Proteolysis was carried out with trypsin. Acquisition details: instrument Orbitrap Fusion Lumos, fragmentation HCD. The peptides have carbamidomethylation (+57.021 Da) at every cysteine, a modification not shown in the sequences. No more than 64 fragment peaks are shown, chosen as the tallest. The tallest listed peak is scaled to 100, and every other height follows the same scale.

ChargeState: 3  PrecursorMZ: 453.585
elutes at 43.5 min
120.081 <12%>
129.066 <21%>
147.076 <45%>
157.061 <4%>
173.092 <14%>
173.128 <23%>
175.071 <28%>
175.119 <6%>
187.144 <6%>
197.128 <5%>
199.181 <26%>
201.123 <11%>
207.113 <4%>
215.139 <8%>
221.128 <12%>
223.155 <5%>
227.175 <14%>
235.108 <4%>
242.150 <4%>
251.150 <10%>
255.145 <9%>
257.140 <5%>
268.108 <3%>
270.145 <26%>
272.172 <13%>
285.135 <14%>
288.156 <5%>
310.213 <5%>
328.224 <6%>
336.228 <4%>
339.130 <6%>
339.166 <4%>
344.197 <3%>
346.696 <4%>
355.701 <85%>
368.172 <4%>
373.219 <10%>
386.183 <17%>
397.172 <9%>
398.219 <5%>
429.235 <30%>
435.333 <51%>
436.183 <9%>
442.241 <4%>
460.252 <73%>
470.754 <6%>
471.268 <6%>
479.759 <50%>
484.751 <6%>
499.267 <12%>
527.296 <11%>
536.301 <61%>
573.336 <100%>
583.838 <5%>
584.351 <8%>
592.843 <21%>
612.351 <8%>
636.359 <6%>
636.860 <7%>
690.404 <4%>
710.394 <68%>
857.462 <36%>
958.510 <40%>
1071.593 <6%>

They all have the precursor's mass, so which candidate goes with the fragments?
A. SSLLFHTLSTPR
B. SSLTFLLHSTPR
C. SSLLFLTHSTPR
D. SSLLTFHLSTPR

Choice D (SSLLTFHLSTPR).

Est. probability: 0.99
Matched peaks:
Imm-F 120.081
a2 147.076
b2-H2O 157.061
internal-SL-CO 173.128
b2 175.071
y1 175.119
internal-LT-CO 187.144
internal-LT-H2O 197.128
internal-LL-CO 199.181
internal-SL 201.123
internal-LT 215.139
internal-HL-CO 223.155
internal-LL 227.175
internal-HL 251.150
y2-NH3 255.145
internal-FH-CO 257.140
b3-H2O 270.145
y2 272.172
internal-FH 285.135
b3 288.156
internal-LLT-H2O 310.213
internal-LLT 328.224
y6-H2O²⁺ 346.696
y6²⁺ 355.701
internal-TFH-H2O 368.172
y3 373.219
internal-TFH 386.183
internal-FHL 398.219
y7²⁺ 429.235
y4-H2O 442.241
y4 460.252
y8-H2O²⁺ 470.754
y8²⁺ 479.759
internal-LTFH 499.267
y9-H2O²⁺ 527.296
y9²⁺ 536.301
y5 573.336
y10-H2O²⁺ 583.838
y10²⁺ 592.843
y11²⁺ 636.359
y11²⁺ iso1 636.860
y6 710.394
y7 857.462
y8 958.510
y9 1071.593